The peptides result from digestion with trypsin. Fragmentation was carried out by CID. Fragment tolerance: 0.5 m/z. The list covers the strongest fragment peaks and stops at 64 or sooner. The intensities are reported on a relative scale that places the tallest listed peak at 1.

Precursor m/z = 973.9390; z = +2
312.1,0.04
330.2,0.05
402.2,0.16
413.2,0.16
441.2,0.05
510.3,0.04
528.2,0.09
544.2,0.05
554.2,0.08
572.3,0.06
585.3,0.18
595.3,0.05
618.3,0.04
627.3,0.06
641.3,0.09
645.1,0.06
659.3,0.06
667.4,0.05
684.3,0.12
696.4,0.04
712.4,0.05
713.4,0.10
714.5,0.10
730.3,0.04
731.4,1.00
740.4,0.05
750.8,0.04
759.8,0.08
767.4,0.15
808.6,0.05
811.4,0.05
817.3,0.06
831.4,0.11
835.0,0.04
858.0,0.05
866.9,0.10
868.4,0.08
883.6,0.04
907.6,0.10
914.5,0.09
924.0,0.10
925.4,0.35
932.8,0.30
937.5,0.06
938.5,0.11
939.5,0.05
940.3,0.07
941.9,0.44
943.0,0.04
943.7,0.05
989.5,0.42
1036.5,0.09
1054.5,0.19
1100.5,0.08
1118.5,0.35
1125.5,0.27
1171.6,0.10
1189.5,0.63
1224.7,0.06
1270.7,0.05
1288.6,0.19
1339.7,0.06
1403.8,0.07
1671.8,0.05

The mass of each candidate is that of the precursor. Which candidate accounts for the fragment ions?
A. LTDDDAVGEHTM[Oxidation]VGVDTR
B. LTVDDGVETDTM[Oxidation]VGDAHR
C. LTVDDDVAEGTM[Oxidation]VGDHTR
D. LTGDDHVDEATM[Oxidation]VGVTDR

C

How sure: 0.99
Fragment matches: 1189.5 y(11), 989.5 y(9), 1118.5 y(10), 1288.6 y(12), 585.3 y(5), 413.2 y(3), 684.3 y(6), 831.4 y(7), 1171.6 y(11)-H2O, 866.9 y(16)²⁺, 528.2 y(4), 641.3 b(6)-H2O, 759.8 y(14)²⁺, 1100.5 y(10)-H2O, 940.3 b(9)-H2O, 817.3 y(15)²⁺, 659.3 b(6), 1270.7 y(12)-H2O, 667.4 y(6)-NH3, 811.4 b(8)-H2O, 595.3 y(11)²⁺, 1671.8 b(16), 740.4 b(7)-H2O, 544.2 b(5), 750.8 y(14)-H2O²⁺, 510.3 y(4)-H2O